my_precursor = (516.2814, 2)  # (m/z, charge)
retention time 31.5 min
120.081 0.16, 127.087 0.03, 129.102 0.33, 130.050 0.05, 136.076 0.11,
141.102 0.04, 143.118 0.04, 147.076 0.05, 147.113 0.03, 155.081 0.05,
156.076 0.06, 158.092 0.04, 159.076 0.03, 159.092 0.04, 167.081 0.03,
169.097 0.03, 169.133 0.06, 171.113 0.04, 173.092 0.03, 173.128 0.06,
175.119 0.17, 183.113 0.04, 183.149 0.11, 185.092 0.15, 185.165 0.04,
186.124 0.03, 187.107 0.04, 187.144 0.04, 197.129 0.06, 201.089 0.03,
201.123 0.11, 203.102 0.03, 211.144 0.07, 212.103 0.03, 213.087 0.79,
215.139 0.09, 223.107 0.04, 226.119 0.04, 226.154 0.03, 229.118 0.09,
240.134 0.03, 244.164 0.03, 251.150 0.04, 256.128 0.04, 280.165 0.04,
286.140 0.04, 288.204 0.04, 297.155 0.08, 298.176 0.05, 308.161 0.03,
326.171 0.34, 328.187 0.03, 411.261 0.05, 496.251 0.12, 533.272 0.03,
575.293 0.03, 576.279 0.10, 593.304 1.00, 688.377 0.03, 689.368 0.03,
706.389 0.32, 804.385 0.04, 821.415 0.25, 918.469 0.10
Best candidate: LPDLPGTYR, probability 99%
Formula: C47H74N12O14 | Calculated monoisotopic mass: 1030.5447 Da | Intensity explained: 69% | Bonds covered: 6 of 8 | Precursor neutral mass: 1030.548 Da | Peptide ends: one end was not made by the enzyme
Explained peaks:
120.081 0.16 "?", 127.087 0.03 "internal-PG-CO", 129.102 0.33 "?", 130.050 0.05 "?", 136.076 0.11 "imm. Y",
141.102 0.04 "?", 143.118 0.04 "?", 147.076 0.05 "?", 147.113 0.03 "?", 155.081 0.05 "internal-PG",
156.076 0.06 "?", 158.092 0.04 "y1-NH3", 159.076 0.03 "internal-GT", 159.092 0.04 "?", 167.081 0.03 "?",
169.097 0.03 "?", 169.133 0.06 "?", 171.113 0.04 "?", 173.092 0.03 "?", 173.128 0.06 "?",
175.119 0.17 "y1", 183.113 0.04 "?", 183.149 0.11 "a2", 185.092 0.15 "internal-PD-CO", 185.165 0.04 "?",
186.124 0.03 "?", 187.107 0.04 "?", 187.144 0.04 "?", 197.129 0.06 "?", 201.089 0.03 "?",
201.123 0.11 "internal-DL-CO", 203.102 0.03 "?", 211.144 0.07 "b2", 212.103 0.03 "?", 213.087 0.79 "internal-PD",
215.139 0.09 "?", 223.107 0.04 "?", 226.119 0.04 "?", 226.154 0.03 "?", 229.118 0.09 "internal-DL",
240.134 0.03 "?", 244.164 0.03 "?", 251.150 0.04 "?", 256.128 0.04 "internal-PGT", 280.165 0.04 "?",
286.140 0.04 "?", 288.204 0.04 "?", 297.155 0.08 "y5^2", 298.176 0.05 "a3", 308.161 0.03 "b3-H2O",
326.171 0.34 "b3", 328.187 0.03 "?", 411.261 0.05 "?", 496.251 0.12 "y4", 533.272 0.03 "?",
575.293 0.03 "y5-H2O", 576.279 0.10 "y5-NH3", 593.304 1.00 "y5", 688.377 0.03 "y6-H2O", 689.368 0.03 "y6-NH3",
706.389 0.32 "y6", 804.385 0.04 "y7-NH3", 821.415 0.25 "y7", 918.469 0.10 "y8"

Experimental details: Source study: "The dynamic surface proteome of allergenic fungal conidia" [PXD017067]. Sample details: organism: Alternaria alternata; material: resting conidia. Proteins were proteolysed with trypsin. Instrument of acquisition: Q Exactive.